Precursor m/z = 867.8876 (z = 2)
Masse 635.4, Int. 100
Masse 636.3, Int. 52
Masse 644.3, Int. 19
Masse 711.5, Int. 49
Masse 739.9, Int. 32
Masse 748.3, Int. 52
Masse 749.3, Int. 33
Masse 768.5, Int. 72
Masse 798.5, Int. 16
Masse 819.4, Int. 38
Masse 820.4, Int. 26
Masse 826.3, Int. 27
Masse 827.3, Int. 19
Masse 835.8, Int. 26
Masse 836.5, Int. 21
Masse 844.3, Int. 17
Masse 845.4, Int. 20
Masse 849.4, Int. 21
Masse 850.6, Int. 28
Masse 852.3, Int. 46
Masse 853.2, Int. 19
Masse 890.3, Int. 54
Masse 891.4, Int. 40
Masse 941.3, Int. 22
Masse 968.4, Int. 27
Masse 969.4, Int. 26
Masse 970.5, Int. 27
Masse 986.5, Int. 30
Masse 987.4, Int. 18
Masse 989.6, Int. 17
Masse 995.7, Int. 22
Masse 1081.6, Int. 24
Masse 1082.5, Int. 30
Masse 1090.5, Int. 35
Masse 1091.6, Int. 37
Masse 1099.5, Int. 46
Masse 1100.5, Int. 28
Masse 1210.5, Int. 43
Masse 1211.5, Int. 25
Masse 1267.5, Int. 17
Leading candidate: AQGGPGGPGGFGGPM[Oxidation]DFGR
Probability: 90%
Modifications: oxidation on M15 | Precursor mass error: +1.5 ppm | Share of listed intensity explained: 23% | Bonds covered: 6 of 18 | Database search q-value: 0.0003 | Protein match: AAA+ ATPase domain-containing protein (KP509_14G083900, A0A8T2T9V3) | Taxon: Ceratopteris richardii | Precursor neutral mass: 1733.761 Da | Stretches of unproven order: A1-Q2, P5-G6, P8-F11, G12-R19
Identified fragments:
| m/z | ion |
|---|---|
| 768.5 | y17++ |
| 711.5 | y15++ |
| 852.3 | y8 |
| 1210.5 | y12 |
| 739.9 | y16++ |
| 1211.5 | y12 iso1 |
| 853.2 | y8 iso1 |
| 1267.5 | y13 |

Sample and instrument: The biological material was derived from Ceratopteris richardii. Enzyme: trypsin. Analysis was carried out on Orbitrap Fusion. Fragment masses are of low resolution, good to about 0.5 m/z.